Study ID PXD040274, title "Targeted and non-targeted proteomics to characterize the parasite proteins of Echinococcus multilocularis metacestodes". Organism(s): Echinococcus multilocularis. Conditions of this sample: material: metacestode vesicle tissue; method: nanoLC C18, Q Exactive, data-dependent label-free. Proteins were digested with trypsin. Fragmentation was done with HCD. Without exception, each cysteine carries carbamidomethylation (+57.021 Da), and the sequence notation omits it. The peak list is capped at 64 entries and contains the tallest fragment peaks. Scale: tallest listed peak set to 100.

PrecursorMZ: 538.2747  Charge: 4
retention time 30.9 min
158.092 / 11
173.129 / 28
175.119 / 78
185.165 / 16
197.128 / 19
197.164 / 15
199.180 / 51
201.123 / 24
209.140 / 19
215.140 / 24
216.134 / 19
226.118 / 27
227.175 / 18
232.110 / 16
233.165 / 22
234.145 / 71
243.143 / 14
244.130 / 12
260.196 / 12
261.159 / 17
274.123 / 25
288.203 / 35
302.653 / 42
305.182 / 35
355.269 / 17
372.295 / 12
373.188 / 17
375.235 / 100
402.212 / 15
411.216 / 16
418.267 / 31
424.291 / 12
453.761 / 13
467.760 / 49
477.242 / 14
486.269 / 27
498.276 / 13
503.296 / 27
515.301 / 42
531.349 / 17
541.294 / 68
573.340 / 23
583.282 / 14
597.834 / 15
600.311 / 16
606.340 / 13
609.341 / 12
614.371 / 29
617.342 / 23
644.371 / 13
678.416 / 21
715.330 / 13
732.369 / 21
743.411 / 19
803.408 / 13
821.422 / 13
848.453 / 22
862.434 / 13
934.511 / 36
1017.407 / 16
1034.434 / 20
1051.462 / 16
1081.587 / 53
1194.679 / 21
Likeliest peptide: KLLCVEIDKGMMDNQSIR (near certain, 99%)
Modifications: only the fixed ones
Share of listed intensity explained: 34%
Protein: DnaJ subfamily A (EmuJ_000101800, A0A087VYQ3)
Location: 208-225
Explained peaks:
  375.235 y3
  175.119 y1
  515.301 b4
  288.203 y2
  614.371 b5
  503.296 y4
  486.269 b8²⁺
  617.342 y5
  732.369 y6
  1034.434 y9-NH3
  743.411 b6
  373.188 int(LCV)
  355.269 b3
  1051.462 y9
  600.311 y5-NH3
  243.143 y4-H2O²⁺
  715.330 y6-NH3
  498.276 b4-NH3
  158.092 y1-NH3
Probably mixed in: HVRPETTLFIIASK/3 at m/z 537.98, with y2 234.145, y3 305.182, y4 418.267, y5 531.349, y6 678.416, b7 821.422, b8 934.511, b9 1081.587